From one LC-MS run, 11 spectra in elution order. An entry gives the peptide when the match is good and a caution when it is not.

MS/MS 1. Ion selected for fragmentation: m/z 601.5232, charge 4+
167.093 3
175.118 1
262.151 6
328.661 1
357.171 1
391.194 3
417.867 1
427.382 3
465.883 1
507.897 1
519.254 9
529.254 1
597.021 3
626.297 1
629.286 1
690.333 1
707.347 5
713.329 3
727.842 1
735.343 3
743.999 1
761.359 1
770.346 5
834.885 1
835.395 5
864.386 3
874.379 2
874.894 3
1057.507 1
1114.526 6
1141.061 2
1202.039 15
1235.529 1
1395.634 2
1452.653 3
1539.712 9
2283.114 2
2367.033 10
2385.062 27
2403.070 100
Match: SSSRGPYESGSGH(+57.02)SSGLGHQESR
How sure: 0.70
Close rivals: none
Neutral mass: 2402.064 Da
Annotated peaks:
m/z 175.118: y1+
m/z 262.151: y2+
m/z 328.661: y5++
m/z 357.171: y6++
m/z 391.194: y3+
m/z 417.867: y11+++
m/z 465.883: y13+++
m/z 519.254: y4+
m/z 529.254: y10++
m/z 597.021: p-H2O++++
m/z 626.297: y11++
m/z 707.347: a7+
m/z 713.329: y6+
m/z 735.343: b7+
m/z 770.346: y15++
m/z 834.885: y16++
m/z 864.386: b8+
m/z 874.379: b18++
m/z 1057.507: y10+
m/z 1202.039: p++
m/z 1395.634: y13+
m/z 1452.653: y14+
m/z 1539.712: y15+
m/z 2403.070: p+

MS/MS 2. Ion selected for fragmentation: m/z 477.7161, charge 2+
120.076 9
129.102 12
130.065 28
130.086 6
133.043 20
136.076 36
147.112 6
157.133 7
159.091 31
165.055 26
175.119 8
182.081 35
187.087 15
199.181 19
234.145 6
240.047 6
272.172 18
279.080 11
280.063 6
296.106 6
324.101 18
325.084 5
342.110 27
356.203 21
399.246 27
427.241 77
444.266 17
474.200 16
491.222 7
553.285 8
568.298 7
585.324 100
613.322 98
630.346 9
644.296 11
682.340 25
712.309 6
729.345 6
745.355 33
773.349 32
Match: RAQAWC(+57.02)Y
How sure: 0.95
Close rivals: none
Share of listed intensity explained: 64%
Protein's organism: Homo sapiens
Neutral mass: 953.418 Da
Order not fixed by the main ion series: R1-Q3
Annotated peaks:
m/z 133.043: C(cam) immonium
m/z 136.076: Y immonium
m/z 159.091: W immonium
m/z 182.081: y1+
m/z 324.101: y2-H2O+
m/z 342.110: y2+
m/z 356.203: b3+
m/z 399.246: a4+
m/z 427.241: b4+
m/z 585.324: a5+
m/z 613.322: b5+
m/z 745.355: a6+
m/z 773.349: b6+

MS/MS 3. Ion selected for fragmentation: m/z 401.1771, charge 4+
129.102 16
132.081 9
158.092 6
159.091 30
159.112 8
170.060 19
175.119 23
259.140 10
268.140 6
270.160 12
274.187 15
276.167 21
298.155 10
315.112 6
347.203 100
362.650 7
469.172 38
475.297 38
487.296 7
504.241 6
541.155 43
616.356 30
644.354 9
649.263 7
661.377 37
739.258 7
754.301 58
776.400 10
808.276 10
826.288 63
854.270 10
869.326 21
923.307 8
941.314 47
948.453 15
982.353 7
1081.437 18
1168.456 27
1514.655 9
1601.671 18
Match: SSVNDIGDDWKATR + a calcium ion in place of two protons (+37.947 Da) (site open)
How sure: 0.90
Close rivals: none
Protein's organism: Gallus gallus
Neutral mass: 1600.679 Da
Annotated peaks:
m/z 158.092: y1-NH3+
m/z 159.091: W immonium
m/z 175.119: y1+
m/z 259.140: y2-NH3+
m/z 276.167: y2+
m/z 347.203: y3+
m/z 475.297: y4+
m/z 541.155: b5+
m/z 644.354: y5-NH3+
m/z 661.377: y5+
m/z 776.400: y6+
m/z 808.276: b8-H2O+
m/z 826.288: b8+
m/z 923.307: b9-H2O+
m/z 941.314: b9+
m/z 948.453: y8+
m/z 1514.655: y13+

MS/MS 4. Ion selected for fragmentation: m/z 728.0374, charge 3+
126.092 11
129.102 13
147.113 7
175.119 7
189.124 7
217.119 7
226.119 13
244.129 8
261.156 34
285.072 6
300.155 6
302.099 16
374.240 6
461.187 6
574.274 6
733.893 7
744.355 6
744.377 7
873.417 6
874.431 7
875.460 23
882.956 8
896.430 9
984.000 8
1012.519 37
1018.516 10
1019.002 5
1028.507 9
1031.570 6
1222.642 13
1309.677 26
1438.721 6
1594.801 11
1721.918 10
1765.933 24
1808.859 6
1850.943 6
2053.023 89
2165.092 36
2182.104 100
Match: ATSNEIKESPLHGTQNTINK
How sure: 0.90
Close rivals: none
Share of listed intensity explained: 50%
Protein's organism: Gallus gallus
Neutral mass: 2181.090 Da
Order not fixed by the main ion series: A1-K7, P10-L11, G13-T17
Annotated peaks:
m/z 129.102: y1-H2O+
m/z 147.113: y1+
m/z 244.129: y2-NH3+
m/z 261.156: y2+
m/z 374.240: y3+
m/z 744.377: b7+
m/z 873.417: b8+
m/z 875.460: y8+
m/z 896.430: b17-NH3++
m/z 1012.519: y9+
m/z 1018.516: b19++
m/z 1222.642: y11+
m/z 1309.677: y12+
m/z 1438.721: y13+
m/z 1808.859: b17+
m/z 2182.104: p+

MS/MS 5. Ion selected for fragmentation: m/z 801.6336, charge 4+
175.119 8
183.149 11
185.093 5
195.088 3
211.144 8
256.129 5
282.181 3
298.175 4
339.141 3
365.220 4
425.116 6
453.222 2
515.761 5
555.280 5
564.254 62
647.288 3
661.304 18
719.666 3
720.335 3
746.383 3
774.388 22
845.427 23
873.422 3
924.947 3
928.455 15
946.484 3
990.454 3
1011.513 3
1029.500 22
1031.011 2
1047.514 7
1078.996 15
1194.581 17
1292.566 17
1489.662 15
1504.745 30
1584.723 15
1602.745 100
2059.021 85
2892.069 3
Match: HGGSPQPLATTPLSQEPVNPPSEAS(+79.97)PTRDR
How sure: 0.65
Close rivals: HGGSPQPLATTPLSQEPVNPPS(+79.97)EASPTRDR (0.10); HGGSPQPLATTPLSQEPVNPPSEASPT(+79.97)RDR (0.10)
The fragments leave the site open.
Protein's organism: Homo sapiens
Neutral mass: 3202.505 Da
Annotated peaks for the first candidate:
m/z 175.119: y1+
m/z 183.149: internal PL-CO
m/z 185.093: internal SP
m/z 195.088: b2+
m/z 211.144: internal PL
m/z 282.181: internal PLA
m/z 298.175: internal PLS
m/z 339.141: b4+
m/z 515.761: b11-NH3++
m/z 555.280: internal PLSQE
m/z 564.254: b6+
m/z 661.304: b7+
m/z 719.666: y19+++
m/z 774.388: b8+
m/z 845.427: b9+
m/z 924.947: y17-H3PO4++
m/z 928.455: b10-H2O+
m/z 946.484: b10+
m/z 1029.500: b11-H2O+
m/z 1047.514: b11+
m/z 1078.996: y19++
m/z 1194.581: y11-H3PO4+
m/z 1292.566: y11+
m/z 1504.745: y14-H3PO4+
m/z 1584.723: y14-H2O+
m/z 1602.745: y14+
m/z 2059.021: y19-H3PO4+

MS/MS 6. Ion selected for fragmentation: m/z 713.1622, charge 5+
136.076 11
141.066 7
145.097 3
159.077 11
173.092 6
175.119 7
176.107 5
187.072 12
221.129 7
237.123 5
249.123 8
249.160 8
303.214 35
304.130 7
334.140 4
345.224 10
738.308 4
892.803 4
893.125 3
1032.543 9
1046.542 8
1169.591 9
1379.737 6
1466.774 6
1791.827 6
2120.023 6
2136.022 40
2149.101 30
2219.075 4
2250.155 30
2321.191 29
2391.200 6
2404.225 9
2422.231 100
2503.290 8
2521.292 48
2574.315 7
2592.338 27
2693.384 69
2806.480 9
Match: GEFTGTYITAVTATSN(-17.03)EIKESPLHGTQNTINKR
How sure: 0.10
Close rivals: GEFTGTYITAVTATSNEIKESPLHGTQNTIN(-17.03)KR (0.10); GEFTGTYITAVTATSNEIKESPLHGTQN(-17.03)TINKR (0.10); GEFTGTYITAVTATSNEIKESPLHGTQ(-17.03)NTINKR (0.05)
The fragments leave the site open.
Neutral mass: 3560.775 Da
Annotated peaks for the first candidate:
m/z 136.076: Y immonium
m/z 145.097: internal TA-CO
m/z 159.077: a2+
m/z 173.092: internal TA
m/z 175.119: y1+
m/z 187.072: b2+
m/z 221.129: internal FT-CO
m/z 249.123: internal FT
m/z 303.214: y2+
m/z 334.140: b3+
m/z 738.308: b7-H2O+
m/z 2149.101: y19+
m/z 2250.155: y20+
m/z 2321.191: y21+
m/z 2404.225: y22-H2O+
m/z 2422.231: y22+
m/z 2503.290: y23-H2O+
m/z 2521.292: y23+
m/z 2574.315: y24-H2O+
m/z 2592.338: y24+
m/z 2693.384: y25+
m/z 2806.480: y26+

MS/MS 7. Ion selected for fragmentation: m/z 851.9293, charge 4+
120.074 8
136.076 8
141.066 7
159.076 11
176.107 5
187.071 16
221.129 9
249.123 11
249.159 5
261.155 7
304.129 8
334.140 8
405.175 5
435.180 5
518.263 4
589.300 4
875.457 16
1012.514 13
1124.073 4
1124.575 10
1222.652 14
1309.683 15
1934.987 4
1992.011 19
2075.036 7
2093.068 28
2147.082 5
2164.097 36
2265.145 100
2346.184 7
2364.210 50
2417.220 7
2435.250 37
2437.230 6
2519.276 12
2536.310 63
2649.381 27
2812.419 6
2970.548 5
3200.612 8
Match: GEFTGTYITAVTATS(-18.01)NEIKESPLHGTQNTINK
How sure: 0.30
Close rivals: GEFTGTYITAVTATSNEIKE(-18.01)SPLHGTQNTINK (0.20); GEFTGTYITAVTATSNE(-18.01)IKESPLHGTQNTINK (0.20); GEFTGTYITAVTAT(-18.01)SNEIKESPLHGTQNTINK (0.05)
The fragments leave the site open.
Neutral mass: 3403.688 Da
Annotated peaks for the first candidate:
m/z 136.076: Y immonium
m/z 159.076: a2+
m/z 187.071: b2+
m/z 221.129: internal FT-CO
m/z 249.123: internal FT
m/z 261.155: y2+
m/z 334.140: b3+
m/z 875.457: y8+
m/z 1012.514: y9+
m/z 1124.073: y21-H2O++
m/z 1222.652: y11+
m/z 1309.683: y12+
m/z 1992.011: y18+
m/z 2075.036: y19-H2O+
m/z 2093.068: y19+
m/z 2147.082: y20-NH3+
m/z 2164.097: y20+
m/z 2265.145: y21+
m/z 2346.184: y22-H2O+
m/z 2364.210: y22+
m/z 2417.220: y23-H2O+
m/z 2435.250: y23+
m/z 2519.276: y24-NH3+
m/z 2536.310: y24+
m/z 2649.381: y25+
m/z 3200.612: y30-H2O+

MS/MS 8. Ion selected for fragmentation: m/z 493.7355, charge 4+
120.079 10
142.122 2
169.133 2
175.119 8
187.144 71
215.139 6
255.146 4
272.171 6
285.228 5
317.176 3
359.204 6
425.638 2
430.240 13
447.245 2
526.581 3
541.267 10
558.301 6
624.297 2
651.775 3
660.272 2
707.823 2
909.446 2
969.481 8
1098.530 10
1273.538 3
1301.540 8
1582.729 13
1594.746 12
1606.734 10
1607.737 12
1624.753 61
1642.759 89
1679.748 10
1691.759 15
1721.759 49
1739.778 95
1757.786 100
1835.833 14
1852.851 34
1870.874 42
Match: TLDSWRDEFLIQASPR and a calcium ion in place of two protons (+37.947 Da), position not fixed by the fragments
How sure: 0.90
Close rivals: none
Protein's organism: Homo sapiens
Neutral mass: 1970.913 Da
Annotated peaks:
m/z 120.079: F immonium
m/z 175.119: y1+
m/z 187.144: a2+
m/z 215.139: b2+
m/z 255.146: y2-NH3+
m/z 272.171: y2+
m/z 359.204: y3+
m/z 430.240: y4+
m/z 541.267: y5-NH3+
m/z 558.301: y5+
m/z 624.297: y15+++
m/z 707.823: b11++
m/z 1098.530: y9+
m/z 1301.540: b10+
m/z 1624.753: y13-H2O+
m/z 1642.759: y13+
m/z 1739.778: y14-H2O+
m/z 1757.786: y14+
m/z 1852.851: y15-H2O+
m/z 1870.874: y15+

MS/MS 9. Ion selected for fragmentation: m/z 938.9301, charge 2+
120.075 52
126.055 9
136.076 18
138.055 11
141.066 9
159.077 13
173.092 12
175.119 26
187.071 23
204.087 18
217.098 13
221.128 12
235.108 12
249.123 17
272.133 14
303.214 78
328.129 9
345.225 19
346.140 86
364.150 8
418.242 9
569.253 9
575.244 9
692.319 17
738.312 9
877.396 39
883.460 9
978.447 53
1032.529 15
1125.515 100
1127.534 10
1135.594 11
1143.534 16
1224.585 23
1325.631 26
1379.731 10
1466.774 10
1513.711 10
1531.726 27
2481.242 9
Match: FSESTTVFTGQC(+57.02)FID(-18.01)R
How sure: 0.90
Close rivals: none
Share of listed intensity explained: 54%
Protein's organism: Gallus gallus
Neutral mass: 1875.846 Da
Order not fixed by the main ion series: F1-S2, S4-T5, G10-Q11, C12-I14
Annotated peaks:
m/z 141.066: internal TG-H2O
m/z 159.077: internal TG
m/z 175.119: y1+
m/z 217.098: b2-H2O+
m/z 221.128: internal FT-CO
m/z 235.108: b2+
m/z 249.123: internal FT
m/z 272.133: y2+
m/z 346.140: b3-H2O+
m/z 364.150: b3+
m/z 692.319: y5+
m/z 877.396: y7+
m/z 978.447: y8+
m/z 1125.515: y9+
m/z 1224.585: y10+
m/z 1325.631: y11+
m/z 1513.711: y13+

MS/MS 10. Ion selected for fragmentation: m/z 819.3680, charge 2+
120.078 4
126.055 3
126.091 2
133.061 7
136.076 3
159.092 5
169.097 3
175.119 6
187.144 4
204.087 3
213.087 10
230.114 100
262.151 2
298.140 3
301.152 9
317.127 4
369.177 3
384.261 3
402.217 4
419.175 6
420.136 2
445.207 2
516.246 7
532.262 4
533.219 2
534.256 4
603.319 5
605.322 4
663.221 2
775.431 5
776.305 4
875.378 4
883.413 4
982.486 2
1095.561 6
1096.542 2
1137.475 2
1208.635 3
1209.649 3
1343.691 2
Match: GADC(+57.02)C(+57.02)VLVFDVTAPN
How sure: 0.99
Close rivals: none
Share of listed intensity explained: 59%
Protein's organism: Homo sapiens
Neutral mass: 1636.721 Da
Order not fixed by the main ion series: G1-V6, F9-D10, V11-T12
Annotated peaks:
m/z 120.078: F immonium
m/z 133.061: y1+
m/z 169.097: internal AP
m/z 213.087: y2-NH3+
m/z 230.114: y2+
m/z 301.152: y3+
m/z 420.136: internal C(+57.02)C(+57.02)V
m/z 533.219: internal C(+57.02)C(+57.02)VL
m/z 663.221: b6+
m/z 776.305: b7+
m/z 875.378: b8+
m/z 1137.475: b10+

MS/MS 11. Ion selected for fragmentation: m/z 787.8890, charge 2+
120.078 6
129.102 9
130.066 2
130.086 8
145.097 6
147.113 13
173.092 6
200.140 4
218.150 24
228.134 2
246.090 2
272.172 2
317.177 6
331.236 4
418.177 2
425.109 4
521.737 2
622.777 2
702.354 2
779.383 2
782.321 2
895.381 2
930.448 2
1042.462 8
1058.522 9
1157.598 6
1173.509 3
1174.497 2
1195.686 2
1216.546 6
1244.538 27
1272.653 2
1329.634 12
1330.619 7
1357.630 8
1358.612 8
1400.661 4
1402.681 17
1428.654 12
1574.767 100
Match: TAMNVNEIFMAIAK with a sodium ion in place of a proton (+21.982 Da) (unlocalised)
How sure: 0.90
Close rivals: none
Neutral mass: 1573.763 Da
Annotated peaks:
m/z 120.078: F immonium
m/z 129.102: y1-H2O+
m/z 130.086: y1-NH3+
m/z 145.097: a2+
m/z 147.113: y1+
m/z 173.092: b2+
m/z 200.140: y2-H2O+
m/z 218.150: y2+
m/z 246.090: internal MN
m/z 331.236: y3+
m/z 418.177: b4+
m/z 779.383: p-NH3++
m/z 782.321: b7+
m/z 895.381: b8+
m/z 1042.462: b9+
m/z 1058.522: y9+
m/z 1157.598: y10+
m/z 1173.509: b10+
m/z 1216.546: a11+
m/z 1244.538: b11+
m/z 1329.634: a12+
m/z 1357.630: b12+
m/z 1400.661: a13+
m/z 1402.681: y12+
m/z 1428.654: b13+
m/z 1574.767: p+

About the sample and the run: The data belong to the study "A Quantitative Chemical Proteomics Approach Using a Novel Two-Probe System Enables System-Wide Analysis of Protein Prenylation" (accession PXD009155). The study's record names Homo sapiens and Mus musculus. Digestion enzyme: trypsin. Recorded on Q Exactive.